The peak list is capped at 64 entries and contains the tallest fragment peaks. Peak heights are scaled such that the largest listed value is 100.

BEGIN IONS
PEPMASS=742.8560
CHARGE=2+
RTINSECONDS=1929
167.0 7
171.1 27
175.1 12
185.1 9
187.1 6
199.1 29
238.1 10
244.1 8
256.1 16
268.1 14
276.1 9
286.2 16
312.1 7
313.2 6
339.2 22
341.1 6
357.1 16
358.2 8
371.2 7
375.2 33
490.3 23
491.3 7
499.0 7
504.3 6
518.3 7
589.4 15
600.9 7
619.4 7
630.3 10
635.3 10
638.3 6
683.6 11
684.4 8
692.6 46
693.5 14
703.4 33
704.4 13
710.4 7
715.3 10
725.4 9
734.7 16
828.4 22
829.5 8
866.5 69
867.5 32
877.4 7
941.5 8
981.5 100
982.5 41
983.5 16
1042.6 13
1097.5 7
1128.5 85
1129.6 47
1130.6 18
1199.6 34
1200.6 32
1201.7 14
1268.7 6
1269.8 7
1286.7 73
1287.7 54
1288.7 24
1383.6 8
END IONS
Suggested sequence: TPSAFDYNVDVTR
P(correct): 99%
Share of listed intensity explained: 72% | Bond coverage: 12 of 12 | Residues whose order the peaks leave open: none
Peak annotations:
  171.1 a2
  175.1 y1
  199.1 b2
  268.1 b3-H2O
  276.1 y2
  286.2 b3
  339.2 b4-H2O
  357.1 b4
  375.2 y3
  490.3 y4
  504.3 b5
  589.4 y5
  619.4 b6
  692.6 y12^2
  703.4 y6
  704.4 y6 13C
  866.5 y7
  867.5 y7 13C
  981.5 y8
  982.5 y8 13C
  1128.5 y9
  1129.6 y9 13C
  1199.6 y10
  1200.6 y10 13C
  1268.7 y11-H2O
  1269.8 y11-NH3
  1286.7 y11
  1287.7 y11 13C
  1383.6 y12

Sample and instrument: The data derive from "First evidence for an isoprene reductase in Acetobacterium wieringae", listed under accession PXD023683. The sample: organism: enrichment culture (Acetobacterium wieringae and Comamonas sp.); material: cells; medium: H2/bicarbonate minimal medium; treatment: no isoprene; time: 10 days. The enzyme used for digestion was trypsin. Data were collected with HCD fragmentation on Orbitrap Fusion Lumos. Low-resolution MS/MS; allow 0.5 m/z on fragment masses.